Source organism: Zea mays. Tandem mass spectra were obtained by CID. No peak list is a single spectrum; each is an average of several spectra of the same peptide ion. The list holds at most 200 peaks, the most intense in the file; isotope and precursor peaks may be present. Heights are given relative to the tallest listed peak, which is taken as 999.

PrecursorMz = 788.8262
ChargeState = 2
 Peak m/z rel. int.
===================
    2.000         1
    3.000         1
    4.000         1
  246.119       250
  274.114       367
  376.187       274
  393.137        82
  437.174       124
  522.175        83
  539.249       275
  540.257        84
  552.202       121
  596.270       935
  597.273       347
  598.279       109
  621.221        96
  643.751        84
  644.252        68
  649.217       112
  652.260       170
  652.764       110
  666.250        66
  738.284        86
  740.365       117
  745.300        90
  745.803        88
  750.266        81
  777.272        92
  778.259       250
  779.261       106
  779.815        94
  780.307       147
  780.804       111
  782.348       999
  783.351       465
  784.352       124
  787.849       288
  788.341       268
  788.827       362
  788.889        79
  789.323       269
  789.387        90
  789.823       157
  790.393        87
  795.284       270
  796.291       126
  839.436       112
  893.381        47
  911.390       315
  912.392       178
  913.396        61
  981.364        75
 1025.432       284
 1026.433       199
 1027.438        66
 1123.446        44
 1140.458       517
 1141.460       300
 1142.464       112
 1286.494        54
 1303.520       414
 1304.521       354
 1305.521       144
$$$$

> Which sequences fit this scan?
* SWYDNEWGYSNR (0.99)

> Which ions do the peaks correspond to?
ion	m/z
a2	246.119
b2	274.114
y3	376.187
internal-YDN	393.137
b3	437.174
internal-YDNE	522.175
y4	539.249
y4 13C	540.257
b4	552.202
y5	596.270
y5 13C	597.273
y5 13C2	598.279
y10-NH3++	643.751
y10-NH3++ 13C	644.252
b5-NH3	649.217
y10++	652.260
y10++ 13C	652.764
b5	666.250
y11++	745.300
y11++ 13C	745.803
b6-H2O	777.272
b6-NH3	778.259
b6-NH3 13C	779.261
prec-H2O++	779.815
prec-NH3++	780.307
prec-NH3++ 13C	780.804
y6	782.348
y6 13C	783.351
y6 13C2	784.352
prec++	788.827
prec++ 13C	789.323
prec++ 13C2	789.823
b6	795.284
b6 13C	796.291
y7-H2O	893.381
y7	911.390
y7 13C	912.392
y7 13C2	913.396
b7	981.364
y8	1025.432
y8 13C	1026.433
y8 13C2	1027.438
y9	1140.458
y9 13C	1141.460
y9 13C2	1142.464
y10-NH3	1286.494
y10	1303.520
y10 13C	1304.521
y10 13C2	1305.521

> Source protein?
Glyceraldehyde-3-phosphate dehydrogenase 1, cytosolic (GAPC1, P08735), residues 314 to 325 (not unique: other genes encoding it, 1).

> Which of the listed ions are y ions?
y3, y4, y5, y6, y7, y8, y9, y10 and y11.